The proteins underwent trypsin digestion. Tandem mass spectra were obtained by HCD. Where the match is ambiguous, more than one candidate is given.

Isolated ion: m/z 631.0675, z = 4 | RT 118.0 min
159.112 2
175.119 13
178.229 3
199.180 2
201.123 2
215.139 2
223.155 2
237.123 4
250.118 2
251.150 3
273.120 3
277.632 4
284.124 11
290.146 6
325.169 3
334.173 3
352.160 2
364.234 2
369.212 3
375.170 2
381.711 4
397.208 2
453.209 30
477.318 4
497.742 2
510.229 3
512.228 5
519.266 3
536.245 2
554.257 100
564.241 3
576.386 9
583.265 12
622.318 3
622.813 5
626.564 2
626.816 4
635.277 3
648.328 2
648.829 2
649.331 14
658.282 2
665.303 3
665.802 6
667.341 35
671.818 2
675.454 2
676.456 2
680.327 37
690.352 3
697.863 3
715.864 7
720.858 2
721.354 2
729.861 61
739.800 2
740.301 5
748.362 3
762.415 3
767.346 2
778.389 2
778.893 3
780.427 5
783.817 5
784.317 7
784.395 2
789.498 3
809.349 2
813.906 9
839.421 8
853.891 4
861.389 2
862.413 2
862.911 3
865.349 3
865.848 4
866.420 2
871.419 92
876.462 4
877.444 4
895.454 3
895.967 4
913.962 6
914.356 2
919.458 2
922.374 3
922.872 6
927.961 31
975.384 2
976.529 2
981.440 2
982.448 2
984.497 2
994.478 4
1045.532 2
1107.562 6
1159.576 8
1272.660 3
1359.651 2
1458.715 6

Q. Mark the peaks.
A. 175.12 is y1; 215.14 is LT internal; 223.16 is IH-CO internal; 251.15 is IH internal; 273.12 is y2-NH3; 277.63 is y4 2+; 284.12 is PAD internal; 290.15 is y2; 325.17 is y5-H2O 2+; 334.17 is y5 2+; 352.16 is HDV internal; 375.17 is b3; 381.71 is y6-H2O 2+; 397.21 is PADL internal; 453.21 is y3; 497.74 is b9 2+; 512.23 is b4; 519.27 is b14 3+; 536.25 is y4-H2O; 554.26 is y4; 583.27 is b5; 622.81 is b11 2+; 626.56 is precursor-H2O 4+; 626.82 is precursor-NH3 4+; 649.33 is y5-H2O; 667.34 is y5; 671.82 is b12-NH3 2+; 690.35 is b19 3+; 720.86 is b13-H2O 2+; 721.35 is b13-NH3 2+; 729.86 is b13 2+; 762.42 is y6-H2O; 767.35 is b7; 778.39 is b14 2+; 778.89 is b14 2+ isotope; 780.43 is y6; 813.91 is b15 2+; 862.41 is b16-H2O 2+; 862.91 is b16-NH3 2+; 866.42 is b8; 871.42 is b16 2+; 877.44 is y7-H2O; 895.45 is y7; 927.96 is b17 2+; 984.50 is b18 2+; 994.48 is b9; 1045.53 is y9-H2O; 1107.56 is b10; 1359.65 is b12; 1458.72 is b13

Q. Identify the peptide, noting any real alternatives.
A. M[Oxidation]LNHAPSVQIHDVPADLLTYDR, almost certain, 99%

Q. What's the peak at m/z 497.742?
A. m/z 497.742 is due to b9 2+, that is, the first 9 residues (MLNHAPSVQ), charge 2+.

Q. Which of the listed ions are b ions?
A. b3, b4, b5, b7, b8, b9, b10, b11, b12, b13, b14, b15, b16, b17, b18 and b19.

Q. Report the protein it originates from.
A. Histone deacetylase 3 (Hdac3, O88895), residues 368 to 389.